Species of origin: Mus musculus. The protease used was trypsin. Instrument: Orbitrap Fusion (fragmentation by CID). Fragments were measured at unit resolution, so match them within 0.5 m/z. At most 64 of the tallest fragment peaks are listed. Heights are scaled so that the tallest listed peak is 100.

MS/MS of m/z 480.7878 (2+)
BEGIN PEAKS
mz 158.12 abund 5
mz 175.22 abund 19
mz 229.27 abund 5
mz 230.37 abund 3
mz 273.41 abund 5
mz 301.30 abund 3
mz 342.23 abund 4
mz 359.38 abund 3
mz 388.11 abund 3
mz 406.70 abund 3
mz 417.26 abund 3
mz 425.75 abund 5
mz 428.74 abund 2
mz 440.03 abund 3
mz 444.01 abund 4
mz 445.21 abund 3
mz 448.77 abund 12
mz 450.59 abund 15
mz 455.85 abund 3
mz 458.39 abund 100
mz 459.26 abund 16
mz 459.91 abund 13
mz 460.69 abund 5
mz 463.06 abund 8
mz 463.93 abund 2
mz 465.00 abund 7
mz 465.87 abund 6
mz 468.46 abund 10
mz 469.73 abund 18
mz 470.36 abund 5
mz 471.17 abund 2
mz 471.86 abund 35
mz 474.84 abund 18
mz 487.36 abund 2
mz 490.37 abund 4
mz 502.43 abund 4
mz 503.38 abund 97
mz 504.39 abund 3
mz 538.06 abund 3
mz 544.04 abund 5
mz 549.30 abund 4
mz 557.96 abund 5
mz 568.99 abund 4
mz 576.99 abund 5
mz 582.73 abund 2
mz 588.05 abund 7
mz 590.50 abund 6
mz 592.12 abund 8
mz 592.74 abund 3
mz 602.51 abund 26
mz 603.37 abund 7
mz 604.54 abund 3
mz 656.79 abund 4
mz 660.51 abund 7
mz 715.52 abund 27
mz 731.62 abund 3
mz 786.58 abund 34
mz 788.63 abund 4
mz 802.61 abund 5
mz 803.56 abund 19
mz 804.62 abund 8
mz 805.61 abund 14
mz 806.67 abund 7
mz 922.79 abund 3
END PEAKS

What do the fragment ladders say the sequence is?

In neutral form, the 2+ precursor at m/z 480.7878 has a mass of 959.561 Da.

The y series goes from the C-terminus, and its starting value is water plus a proton (19.018):
y1 175.22: +156.20 = R
y3 359.38: +184.16 = possibly A + L/I, or P + S
y4 458.39: +99.01 = V
y6 660.51: +202.12 = possibly A + M, or D + S, or T + T
MH+ - last y ion: 300.06 = A with the terminal +229.16

b series | from N-terminus | start H+ (1.007):
b1 301.30: +300.29 = A with the terminal +229.16
b3 503.38: +202.08 = possibly A + M, or D + S, or T + T
b4 602.51: +99.13 = V
b5 715.52: +113.01 = L/I
b6 786.58: +71.06 = A
From the last b ion up to MH+ less water: 155.98 = R

The steps fix (+229.16)-A[202.08 Da]VLAR, where a mass stands for residues that they leave open. I and L are not distinguished.

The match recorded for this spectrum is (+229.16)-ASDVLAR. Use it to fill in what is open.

The gap of 202.08 is SD, calculated 202.059.
The peptide's calculated mass is 959.560 Da.

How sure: 95%
Annotated peaks:
  458.39 y4
  503.38 b3
  471.86 prec-H2O²⁺
  786.58 b6
  715.52 b5
  602.51 b4
  175.22 y1
  459.26 y4 M+1
  660.51 y6
  603.37 b4 M+1
  229.27 y2-NH3
  273.41 a1
  301.30 b1
  504.39 b3 M+1
  359.38 y3